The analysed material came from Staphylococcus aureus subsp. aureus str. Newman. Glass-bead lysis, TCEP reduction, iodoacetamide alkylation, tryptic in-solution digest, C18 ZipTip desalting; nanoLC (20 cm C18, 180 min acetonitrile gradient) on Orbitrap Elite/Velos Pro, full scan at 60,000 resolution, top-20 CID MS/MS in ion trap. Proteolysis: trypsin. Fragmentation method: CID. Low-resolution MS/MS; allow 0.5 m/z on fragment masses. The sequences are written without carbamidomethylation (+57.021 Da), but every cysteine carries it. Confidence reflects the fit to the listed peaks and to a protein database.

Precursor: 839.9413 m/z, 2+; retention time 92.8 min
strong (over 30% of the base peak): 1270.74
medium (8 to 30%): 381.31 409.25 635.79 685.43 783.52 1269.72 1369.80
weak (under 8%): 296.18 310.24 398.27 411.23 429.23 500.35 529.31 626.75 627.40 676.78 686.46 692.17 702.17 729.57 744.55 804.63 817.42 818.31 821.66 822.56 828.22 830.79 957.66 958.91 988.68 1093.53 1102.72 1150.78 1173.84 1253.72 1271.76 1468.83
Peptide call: LPVVPANMQTVMNEK(+8)
How sure: 0.99
Other candidates: n/a
Mods: a heavy SILAC label on K15
Theoretical neutral mass: 1677.8673 Da
Precursor mass error: +0.4 ppm
Share of listed intensity explained: 77%
Bond coverage: 8 of 14
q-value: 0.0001
Source protein: GMP reductase (guaC, A6QGN9)
Position in protein: 37-51
Organism: Staphylococcus aureus
Annotation: y3 398.27, y4 529.31, y7^2 429.23, y9 1102.72, y11 1270.74, y11^2 635.79, y12 1369.80, y12^2 685.43, y13 1468.83, y14^2 783.52, b3 310.24, b4 409.25, b8 822.56, b11 1150.78, b8-H2O 804.63, y3-NH3 or a4 381.31, y11+i 1271.76